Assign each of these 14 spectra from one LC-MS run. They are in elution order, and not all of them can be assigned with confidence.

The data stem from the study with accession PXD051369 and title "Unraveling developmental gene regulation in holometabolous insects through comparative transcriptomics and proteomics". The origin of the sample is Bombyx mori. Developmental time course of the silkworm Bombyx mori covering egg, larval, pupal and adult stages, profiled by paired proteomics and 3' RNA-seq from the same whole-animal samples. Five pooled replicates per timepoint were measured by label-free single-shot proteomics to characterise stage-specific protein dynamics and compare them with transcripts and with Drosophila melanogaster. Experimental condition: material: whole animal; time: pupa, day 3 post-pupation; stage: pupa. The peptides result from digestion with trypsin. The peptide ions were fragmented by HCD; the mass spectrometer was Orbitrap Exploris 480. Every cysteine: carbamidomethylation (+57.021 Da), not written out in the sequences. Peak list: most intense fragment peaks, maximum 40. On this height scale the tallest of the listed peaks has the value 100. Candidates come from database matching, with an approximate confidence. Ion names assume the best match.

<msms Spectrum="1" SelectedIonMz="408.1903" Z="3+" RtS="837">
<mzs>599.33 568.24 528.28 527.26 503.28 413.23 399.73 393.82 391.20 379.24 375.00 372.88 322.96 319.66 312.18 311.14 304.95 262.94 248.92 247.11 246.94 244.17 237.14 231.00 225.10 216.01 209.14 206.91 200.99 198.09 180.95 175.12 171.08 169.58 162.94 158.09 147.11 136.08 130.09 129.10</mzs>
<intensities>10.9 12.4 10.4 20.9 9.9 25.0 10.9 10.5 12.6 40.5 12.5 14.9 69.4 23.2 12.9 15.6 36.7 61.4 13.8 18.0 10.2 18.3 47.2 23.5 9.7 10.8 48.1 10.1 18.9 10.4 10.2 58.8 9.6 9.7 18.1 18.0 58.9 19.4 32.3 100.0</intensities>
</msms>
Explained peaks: [(175.12, "y1 +R"), (312.18, "y2 +H"), (413.23, "y3 +T"), (527.26, "y4 +N"), (237.14, "b2 +HV"), (568.24, "b5 +TDD"), (158.09, "y1-NH3"), (319.66, "y5-NH3^2"), (209.14, "a2")]
Candidates:
#1 HVTDDQNTHR	90%
Monoisotopic mass: 1221.5487 Da | Precursor mass error: +0.3 ppm | Explained intensity: 27% | Bond coverage: 6 of 9 | From protein: Ig-like domain-containing protein (A0A8R2M1R1) | Observed mass: 1221.549 Da

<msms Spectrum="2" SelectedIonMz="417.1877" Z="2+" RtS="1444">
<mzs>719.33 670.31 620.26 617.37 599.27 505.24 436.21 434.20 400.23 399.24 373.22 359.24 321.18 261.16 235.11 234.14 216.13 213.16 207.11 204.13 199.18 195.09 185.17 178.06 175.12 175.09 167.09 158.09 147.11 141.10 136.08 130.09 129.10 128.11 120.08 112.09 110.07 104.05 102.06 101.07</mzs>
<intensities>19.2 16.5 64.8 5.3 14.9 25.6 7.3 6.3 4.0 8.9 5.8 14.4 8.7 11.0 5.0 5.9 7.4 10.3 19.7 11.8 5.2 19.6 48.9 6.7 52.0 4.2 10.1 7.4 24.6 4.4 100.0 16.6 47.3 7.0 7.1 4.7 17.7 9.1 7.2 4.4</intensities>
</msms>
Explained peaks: [(147.11, "y1 +K"), (234.14, "y2 +S"), (321.18, "y3 +S"), (436.21, "y4 +D"), (599.27, "y5 +Y"), (670.31, "y6 +A"), (235.11, "b2 +YA"), (129.10, "y1-H2O"), (130.09, "y1-NH3"), (216.13, "y2-H2O"), (207.11, "a2"), (136.08, "imm. Y")]
Candidates:
#1 YAYDSSK	98%
Monoisotopic mass: 832.3603 Da | Precursor mass error: +0.7 ppm | Explained intensity: 40% | Bond coverage: 6 of 6 | From protein: BPTI/Kunitz inhibitor domain-containing protein (A0A8R2HUX2) | Observed mass: 832.361 Da
Apparently also in the isolation window: IVDASGDR (2+), giving y1 175.12, b2 213.16, y4 434.20, y5 505.24, y6 620.26, y7 719.33

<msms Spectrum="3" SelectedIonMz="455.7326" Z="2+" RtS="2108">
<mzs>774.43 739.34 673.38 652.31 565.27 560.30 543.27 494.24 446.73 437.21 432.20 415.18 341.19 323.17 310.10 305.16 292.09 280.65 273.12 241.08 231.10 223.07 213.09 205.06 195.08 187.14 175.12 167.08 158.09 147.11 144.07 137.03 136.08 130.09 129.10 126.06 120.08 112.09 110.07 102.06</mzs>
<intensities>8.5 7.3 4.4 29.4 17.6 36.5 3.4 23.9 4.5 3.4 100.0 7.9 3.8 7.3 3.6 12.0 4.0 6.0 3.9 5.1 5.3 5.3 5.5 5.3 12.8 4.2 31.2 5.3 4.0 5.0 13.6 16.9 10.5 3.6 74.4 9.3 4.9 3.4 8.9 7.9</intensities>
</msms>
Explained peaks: no ion series assigned
Candidates: unassigned
Observed mass: 909.451 Da

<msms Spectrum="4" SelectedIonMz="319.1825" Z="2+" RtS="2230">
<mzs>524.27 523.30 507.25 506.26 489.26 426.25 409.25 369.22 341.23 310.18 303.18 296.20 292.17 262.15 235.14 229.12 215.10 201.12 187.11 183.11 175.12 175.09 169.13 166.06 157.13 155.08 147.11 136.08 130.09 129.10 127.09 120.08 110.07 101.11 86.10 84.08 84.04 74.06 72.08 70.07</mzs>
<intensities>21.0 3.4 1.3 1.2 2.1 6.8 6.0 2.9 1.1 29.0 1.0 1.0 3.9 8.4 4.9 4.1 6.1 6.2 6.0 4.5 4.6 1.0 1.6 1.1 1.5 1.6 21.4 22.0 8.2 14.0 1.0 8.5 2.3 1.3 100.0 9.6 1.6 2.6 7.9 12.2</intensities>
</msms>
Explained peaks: no ion series assigned
Candidates: unknown
Observed mass: 636.350 Da

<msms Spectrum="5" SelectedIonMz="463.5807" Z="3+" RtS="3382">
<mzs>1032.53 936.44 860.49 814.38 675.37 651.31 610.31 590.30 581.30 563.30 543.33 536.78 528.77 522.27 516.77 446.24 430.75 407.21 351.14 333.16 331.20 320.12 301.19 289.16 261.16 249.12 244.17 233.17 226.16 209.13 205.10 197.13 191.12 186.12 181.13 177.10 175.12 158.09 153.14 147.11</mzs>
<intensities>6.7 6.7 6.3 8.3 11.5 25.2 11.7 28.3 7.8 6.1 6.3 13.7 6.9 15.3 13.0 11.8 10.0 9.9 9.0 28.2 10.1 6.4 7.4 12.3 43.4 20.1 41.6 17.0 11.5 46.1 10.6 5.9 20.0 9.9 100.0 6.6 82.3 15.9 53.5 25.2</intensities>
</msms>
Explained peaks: no ion series assigned
Candidates: unknown
Observed mass: 1387.720 Da

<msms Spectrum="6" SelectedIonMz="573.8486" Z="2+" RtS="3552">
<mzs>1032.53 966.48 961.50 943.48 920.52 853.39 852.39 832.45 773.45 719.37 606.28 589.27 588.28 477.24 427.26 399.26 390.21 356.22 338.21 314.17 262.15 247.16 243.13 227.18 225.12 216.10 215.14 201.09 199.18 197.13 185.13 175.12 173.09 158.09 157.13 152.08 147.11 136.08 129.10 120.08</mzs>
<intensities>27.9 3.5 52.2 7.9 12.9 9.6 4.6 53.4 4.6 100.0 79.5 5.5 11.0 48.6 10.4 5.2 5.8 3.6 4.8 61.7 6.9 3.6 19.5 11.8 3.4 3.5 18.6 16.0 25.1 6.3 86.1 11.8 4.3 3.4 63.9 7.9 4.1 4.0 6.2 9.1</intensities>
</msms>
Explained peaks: no ion series assigned
Candidates: none found
Observed mass: 1145.683 Da
Some peaks fit a peptide that may have been co-isolated: LAELLESQSR (2+), giving y1 175.12, b2 185.13, y2 262.15, b3 314.17, y3 390.21, b4 427.26, y4 477.24, y5 606.28, y6 719.37, y7 832.45, y8 961.50, y9 1032.53

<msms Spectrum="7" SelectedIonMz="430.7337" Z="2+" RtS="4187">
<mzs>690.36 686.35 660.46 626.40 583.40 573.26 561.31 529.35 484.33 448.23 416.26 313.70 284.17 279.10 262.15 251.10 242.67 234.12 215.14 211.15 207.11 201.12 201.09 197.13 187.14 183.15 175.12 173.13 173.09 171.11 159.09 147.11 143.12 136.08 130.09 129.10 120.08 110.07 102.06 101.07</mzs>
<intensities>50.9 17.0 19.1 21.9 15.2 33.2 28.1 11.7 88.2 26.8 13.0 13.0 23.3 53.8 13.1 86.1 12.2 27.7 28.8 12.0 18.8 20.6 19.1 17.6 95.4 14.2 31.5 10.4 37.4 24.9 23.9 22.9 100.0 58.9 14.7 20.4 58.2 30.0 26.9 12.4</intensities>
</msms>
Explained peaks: [(175.12, "y1 +R"), (262.15, "y2 +S"), (448.23, "y3 +W"), (561.31, "y4 +I"), (690.36, "y5 +E"), (171.11, "b2 +GI"), (686.35, "b6"), (143.12, "a2"), (102.06, "imm. E"), (159.09, "imm. W")]
Candidates:
#1 GIEIWSR	85%
Monoisotopic mass: 859.4552 Da | Precursor mass error: -2.7 ppm | Explained intensity: 27% | Bond coverage: 5 of 6 | Observed mass: 859.453 Da

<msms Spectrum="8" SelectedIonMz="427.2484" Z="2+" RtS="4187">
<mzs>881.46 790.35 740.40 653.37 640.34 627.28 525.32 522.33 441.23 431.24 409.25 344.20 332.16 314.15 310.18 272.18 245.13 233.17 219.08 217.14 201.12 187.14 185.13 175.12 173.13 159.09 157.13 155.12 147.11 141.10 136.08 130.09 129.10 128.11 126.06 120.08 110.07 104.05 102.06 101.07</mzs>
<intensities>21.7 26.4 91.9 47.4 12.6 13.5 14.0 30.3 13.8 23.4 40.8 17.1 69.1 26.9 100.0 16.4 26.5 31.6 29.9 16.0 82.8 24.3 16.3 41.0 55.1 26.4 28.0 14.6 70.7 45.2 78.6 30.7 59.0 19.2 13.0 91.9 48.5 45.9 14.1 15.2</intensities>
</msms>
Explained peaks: [(147.11, "y1 +K"), (310.18, "y2 +Y"), (409.25, "y3 +V"), (522.33, "y4 +L"), (653.37, "y5 +M"), (740.40, "y6 +S"), (201.12, "b2 +LS"), (332.16, "b3 +M"), (129.10, "y1-H2O"), (130.09, "y1-NH3"), (173.13, "a2"), (217.14, "ML-CO internal"), (219.08, "SM internal"), (245.13, "ML internal"), (344.20, "MLV internal"), (431.24, "SMLV internal"), (104.05, "imm. M"), (136.08, "imm. Y")]
Candidates:
#1 LSMLVYK	98%
Monoisotopic mass: 852.4779 Da | Precursor mass error: +5.1 ppm | Explained intensity: 61% | Bond coverage: 6 of 6 | From protein: Transmembrane protein 179 (101743928, A0A8R2C5S7) | Observed mass: 852.482 Da

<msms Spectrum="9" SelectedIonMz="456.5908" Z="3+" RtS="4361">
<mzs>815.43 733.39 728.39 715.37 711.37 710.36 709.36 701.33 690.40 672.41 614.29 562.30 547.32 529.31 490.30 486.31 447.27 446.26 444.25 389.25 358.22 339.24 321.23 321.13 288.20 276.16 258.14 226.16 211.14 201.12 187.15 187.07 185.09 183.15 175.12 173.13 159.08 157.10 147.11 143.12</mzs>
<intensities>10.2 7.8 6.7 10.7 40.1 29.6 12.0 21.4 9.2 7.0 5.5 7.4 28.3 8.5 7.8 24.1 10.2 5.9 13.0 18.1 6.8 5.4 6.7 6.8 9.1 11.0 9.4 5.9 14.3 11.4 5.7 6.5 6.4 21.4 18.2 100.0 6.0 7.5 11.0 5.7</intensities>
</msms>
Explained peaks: no ion series assigned
Candidates: unidentified
Observed mass: 1366.751 Da
Some peaks fit a peptide that may have been co-isolated: KPLFFGEGTTLR (3+), giving y1 175.12, b2 226.16, y2 288.20, b3 339.24, y3 389.25, b4 486.31, y4 490.30, y5 547.32, b6 690.40, y7 733.39

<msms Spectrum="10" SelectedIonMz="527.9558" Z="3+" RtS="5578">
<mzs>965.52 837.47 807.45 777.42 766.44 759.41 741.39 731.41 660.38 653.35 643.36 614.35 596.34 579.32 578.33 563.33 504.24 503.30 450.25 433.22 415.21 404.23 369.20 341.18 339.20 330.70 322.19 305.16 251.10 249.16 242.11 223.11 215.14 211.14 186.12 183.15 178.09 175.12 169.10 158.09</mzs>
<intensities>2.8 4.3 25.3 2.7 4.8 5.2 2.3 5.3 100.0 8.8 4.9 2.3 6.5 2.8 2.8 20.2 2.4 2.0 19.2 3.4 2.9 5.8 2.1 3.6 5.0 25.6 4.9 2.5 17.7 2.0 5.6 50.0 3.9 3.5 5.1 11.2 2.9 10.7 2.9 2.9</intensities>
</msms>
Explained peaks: no ion series assigned
Candidates: not identified
Observed mass: 1580.846 Da

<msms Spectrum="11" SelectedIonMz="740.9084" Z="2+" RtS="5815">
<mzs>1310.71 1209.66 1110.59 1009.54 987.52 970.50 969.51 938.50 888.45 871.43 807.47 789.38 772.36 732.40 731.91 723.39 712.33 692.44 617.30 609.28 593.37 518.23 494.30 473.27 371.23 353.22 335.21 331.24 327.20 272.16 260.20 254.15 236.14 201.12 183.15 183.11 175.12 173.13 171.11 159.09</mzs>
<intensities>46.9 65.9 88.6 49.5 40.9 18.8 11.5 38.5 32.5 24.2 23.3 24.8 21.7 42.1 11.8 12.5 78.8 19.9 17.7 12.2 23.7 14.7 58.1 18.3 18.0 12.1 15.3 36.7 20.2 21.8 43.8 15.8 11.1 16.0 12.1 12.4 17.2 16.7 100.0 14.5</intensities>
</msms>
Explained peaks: no ion series assigned
Candidates: no reliable match
Observed mass: 1479.802 Da

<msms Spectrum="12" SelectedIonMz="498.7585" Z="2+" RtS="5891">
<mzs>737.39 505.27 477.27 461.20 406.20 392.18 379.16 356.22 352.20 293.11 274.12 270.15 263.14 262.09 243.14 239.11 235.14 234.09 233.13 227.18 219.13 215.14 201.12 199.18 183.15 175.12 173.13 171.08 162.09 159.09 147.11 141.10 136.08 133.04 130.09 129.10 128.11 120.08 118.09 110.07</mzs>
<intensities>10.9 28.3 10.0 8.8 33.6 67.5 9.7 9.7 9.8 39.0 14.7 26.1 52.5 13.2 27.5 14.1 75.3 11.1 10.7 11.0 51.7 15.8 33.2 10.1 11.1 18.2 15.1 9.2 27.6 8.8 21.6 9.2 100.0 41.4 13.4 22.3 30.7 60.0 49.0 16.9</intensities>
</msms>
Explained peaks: [(118.09, "y1 +V"), (219.13, "y2 +T"), (379.16, "y3 +C"), (263.14, "b2 +VY"), (392.18, "b3 +E"), (505.27, "b4 +I"), (201.12, "y2-H2O"), (235.14, "a2"), (477.27, "a4"), (199.18, "IL-CO internal"), (215.14, "EI-CO internal"), (227.18, "IL internal"), (234.09, "CT-CO internal"), (243.14, "EI internal"), (262.09, "CT internal"), (274.12, "LC internal"), (293.11, "YE internal"), (356.22, "EIL internal"), (406.20, "YEI internal"), (133.04, "imm. C(cam)"), (136.08, "imm. Y")]
Candidates:
#1 VYEILCTV	90%
Monoisotopic mass: 995.4998 Da | Precursor mass error: +2.7 ppm | Explained intensity: 67% | Bond coverage: 6 of 7 | From protein: Uncharacterized protein (101737963, A0A8R2ANB9) | Observed mass: 995.502 Da

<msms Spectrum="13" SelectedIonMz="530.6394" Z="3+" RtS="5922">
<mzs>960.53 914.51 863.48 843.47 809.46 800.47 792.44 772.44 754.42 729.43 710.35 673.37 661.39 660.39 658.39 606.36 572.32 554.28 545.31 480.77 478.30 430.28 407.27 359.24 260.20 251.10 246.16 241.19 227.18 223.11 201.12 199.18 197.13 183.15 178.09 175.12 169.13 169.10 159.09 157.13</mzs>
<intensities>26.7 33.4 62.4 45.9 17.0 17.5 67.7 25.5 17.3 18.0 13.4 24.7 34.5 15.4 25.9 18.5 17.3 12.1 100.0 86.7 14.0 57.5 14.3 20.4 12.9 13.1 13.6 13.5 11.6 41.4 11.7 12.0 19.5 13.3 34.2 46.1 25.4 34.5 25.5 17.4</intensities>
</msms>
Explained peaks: [(175.12, "y1 +R"), (246.16, "y2 +A"), (359.24, "y3 +L"), (430.28, "y4 +A"), (545.31, "y5 +D"), (658.39, "y6 +L"), (729.43, "y7 +A"), (800.47, "y8 +A"), (572.32, "b5-H2O"), (673.37, "b6-H2O"), (772.44, "b7-H2O"), (843.47, "b8-H2O"), (914.51, "b9-H2O")]
Candidates:
#1 EPLLHTVAALDALAR	99%
Monoisotopic mass: 1588.8937 Da | Precursor mass error: +1.7 ppm | Explained intensity: 39% | Bond coverage: 8 of 14 | Observed mass: 1588.896 Da

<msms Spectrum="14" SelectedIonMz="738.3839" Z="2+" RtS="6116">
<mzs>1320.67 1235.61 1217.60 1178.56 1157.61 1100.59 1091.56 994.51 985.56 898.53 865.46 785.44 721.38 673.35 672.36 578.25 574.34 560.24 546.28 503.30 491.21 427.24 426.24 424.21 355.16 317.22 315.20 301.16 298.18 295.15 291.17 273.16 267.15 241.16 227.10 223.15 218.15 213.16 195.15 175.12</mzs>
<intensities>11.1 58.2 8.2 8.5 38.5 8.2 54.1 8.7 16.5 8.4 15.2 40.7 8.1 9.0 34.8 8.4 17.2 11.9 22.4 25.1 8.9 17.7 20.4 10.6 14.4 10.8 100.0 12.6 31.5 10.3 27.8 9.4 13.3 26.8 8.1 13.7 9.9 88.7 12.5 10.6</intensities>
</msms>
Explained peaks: no ion series assigned
Candidates: no reliable match
Observed mass: 1474.753 Da